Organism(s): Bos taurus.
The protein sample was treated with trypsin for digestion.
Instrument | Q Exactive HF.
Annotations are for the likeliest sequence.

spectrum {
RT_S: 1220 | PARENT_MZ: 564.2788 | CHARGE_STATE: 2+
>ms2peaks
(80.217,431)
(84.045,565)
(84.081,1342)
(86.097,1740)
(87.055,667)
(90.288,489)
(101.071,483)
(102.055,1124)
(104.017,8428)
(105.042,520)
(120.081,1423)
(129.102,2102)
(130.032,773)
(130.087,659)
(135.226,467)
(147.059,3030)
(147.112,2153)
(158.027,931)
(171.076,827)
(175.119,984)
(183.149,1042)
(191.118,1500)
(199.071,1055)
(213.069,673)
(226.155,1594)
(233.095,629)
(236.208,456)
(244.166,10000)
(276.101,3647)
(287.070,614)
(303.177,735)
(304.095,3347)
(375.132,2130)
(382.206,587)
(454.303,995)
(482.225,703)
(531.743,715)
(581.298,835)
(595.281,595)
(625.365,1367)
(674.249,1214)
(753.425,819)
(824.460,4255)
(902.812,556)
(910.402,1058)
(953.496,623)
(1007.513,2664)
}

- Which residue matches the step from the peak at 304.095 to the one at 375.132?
  Gap 71.037: alanine (A), residue mass 71.037.

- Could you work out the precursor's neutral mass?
  1126.543 Da. Working: subtract the proton mass 1.00728 from the m/z, then multiply by 2.

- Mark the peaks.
  147.112,y1
244.166,y2
454.303,y4
625.365,y6
753.425,y7
824.460,y8
953.496,y9
304.095,b2
375.132,b3
674.249,b6
129.102,y1-H2O
130.087,y1-NH3
226.155,y2-H2O
147.059,a1
276.101,a2
382.206,int GNPI
84.045,imm(E-H2O)
84.081,imm(K-NH3)
86.097,imm(L/I)
87.055,imm(N)
101.071,imm(Q)
102.055,imm(E)

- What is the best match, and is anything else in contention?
  C(+71.04)EAQGNPIPK
Match confidence: very strong, 99%
Alternative assignments: none in contention

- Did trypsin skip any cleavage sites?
  It has none.

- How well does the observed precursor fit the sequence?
  -0.9 ppm, based on a calculated m/z of 564.2793.